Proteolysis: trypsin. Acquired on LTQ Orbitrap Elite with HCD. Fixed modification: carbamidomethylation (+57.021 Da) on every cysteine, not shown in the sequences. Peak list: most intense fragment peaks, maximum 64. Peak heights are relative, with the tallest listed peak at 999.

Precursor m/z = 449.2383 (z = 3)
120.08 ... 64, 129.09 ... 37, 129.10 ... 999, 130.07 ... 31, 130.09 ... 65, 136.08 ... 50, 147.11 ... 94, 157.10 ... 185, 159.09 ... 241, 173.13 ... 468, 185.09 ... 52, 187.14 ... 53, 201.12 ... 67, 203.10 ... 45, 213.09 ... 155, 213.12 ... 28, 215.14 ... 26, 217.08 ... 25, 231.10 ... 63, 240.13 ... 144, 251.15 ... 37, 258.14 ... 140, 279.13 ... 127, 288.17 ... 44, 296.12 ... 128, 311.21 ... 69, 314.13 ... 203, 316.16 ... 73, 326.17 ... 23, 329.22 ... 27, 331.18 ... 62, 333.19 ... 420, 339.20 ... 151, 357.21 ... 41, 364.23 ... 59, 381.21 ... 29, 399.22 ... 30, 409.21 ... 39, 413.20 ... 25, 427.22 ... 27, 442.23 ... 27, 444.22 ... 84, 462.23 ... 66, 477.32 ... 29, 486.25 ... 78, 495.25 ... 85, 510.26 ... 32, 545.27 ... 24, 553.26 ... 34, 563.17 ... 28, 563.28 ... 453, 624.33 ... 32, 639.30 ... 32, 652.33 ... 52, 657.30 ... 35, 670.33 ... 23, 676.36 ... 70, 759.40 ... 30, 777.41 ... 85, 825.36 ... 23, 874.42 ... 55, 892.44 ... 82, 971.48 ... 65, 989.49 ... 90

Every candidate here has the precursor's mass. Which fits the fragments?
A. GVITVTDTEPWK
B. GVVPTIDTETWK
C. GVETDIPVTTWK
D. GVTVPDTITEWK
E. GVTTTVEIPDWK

D, i.e. GVTVPDTITEWK. Matched b and y ion counts: 3 for A, 5 for B, 3 for C, 13 for D and 5 for E.

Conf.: 99%
Labelled peaks: 147.11 = y1 +K, 333.19 = y2 +W, 462.23 = y3 +E, 563.28 = y4 +T, 676.36 = y5 +I, 777.41 = y6 +T, 892.44 = y7 +D, 989.49 = y8 +P, 495.25 = y8++, 157.10 = b2 +GV, 258.14 = b3 +T, 357.21 = b4 +V, 670.33 = b7 +PDT, 130.09 = y1-NH3, 316.16 = y2-NH3, 444.22 = y3-H2O, 545.27 = y4-H2O, 759.40 = y6-H2O, 874.42 = y7-H2O, 971.48 = y8-H2O, 486.25 = y8-H2O++, 240.13 = b3-H2O, 339.20 = b4-H2O, 652.33 = b7-H2O, 129.10 = a2, 329.22 = a4, 173.13 = VT-CO internal, 185.09 = PD-CO internal, 187.14 = TI-CO internal, 201.12 = VT internal, 203.10 = TE-CO internal, 213.09 = PD internal, 215.14 = TI internal, 217.08 = DT internal, 231.10 = TE internal, 296.12 = PDT-H2O internal, 314.13 = PDT internal, 413.20 = TVPD internal, 427.22 = PDTI internal, 657.30 = PDTITE internal, 159.09 = imm W